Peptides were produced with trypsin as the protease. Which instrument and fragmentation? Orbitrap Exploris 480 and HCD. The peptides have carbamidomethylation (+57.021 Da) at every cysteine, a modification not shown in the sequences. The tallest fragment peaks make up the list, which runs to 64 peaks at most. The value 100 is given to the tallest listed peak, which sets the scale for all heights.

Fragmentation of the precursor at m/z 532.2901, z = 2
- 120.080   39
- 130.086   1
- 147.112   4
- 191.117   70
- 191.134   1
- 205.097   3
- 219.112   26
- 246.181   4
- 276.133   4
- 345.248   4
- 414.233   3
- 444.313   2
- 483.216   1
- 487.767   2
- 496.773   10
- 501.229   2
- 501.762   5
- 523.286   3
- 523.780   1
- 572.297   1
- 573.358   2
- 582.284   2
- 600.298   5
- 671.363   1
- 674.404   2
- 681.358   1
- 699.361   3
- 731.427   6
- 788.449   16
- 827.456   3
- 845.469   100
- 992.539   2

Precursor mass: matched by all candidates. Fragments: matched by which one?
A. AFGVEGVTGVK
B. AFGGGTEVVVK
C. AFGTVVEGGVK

Which one? B, AFGGGTEVVVK. For the b and y ions, the match counts are 8 for A, 13 for B and 8 for C.

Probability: 99%
Annotated peaks:
- 147.112: y1 +K
- 246.181: y2 +V
- 345.248: y3 +V
- 444.313: y4 +V
- 573.358: y5 +E
- 674.404: y6 +T
- 731.427: y7 +G
- 788.449: y8 +G
- 845.469: y9 +G
- 992.539: y10 +F
- 496.773: y10++
- 219.112: b2 +AF
- 276.133: b3 +G
- 130.086: y1-NH3
- 827.456: y9-H2O
- 414.233: y9-H2O++
- 487.767: y10-H2O++
- 191.117: a2
- 523.286: precursor-H2O++
- 523.780: precursor-NH3++
- 205.097: internal FG
- 120.080: Imm-F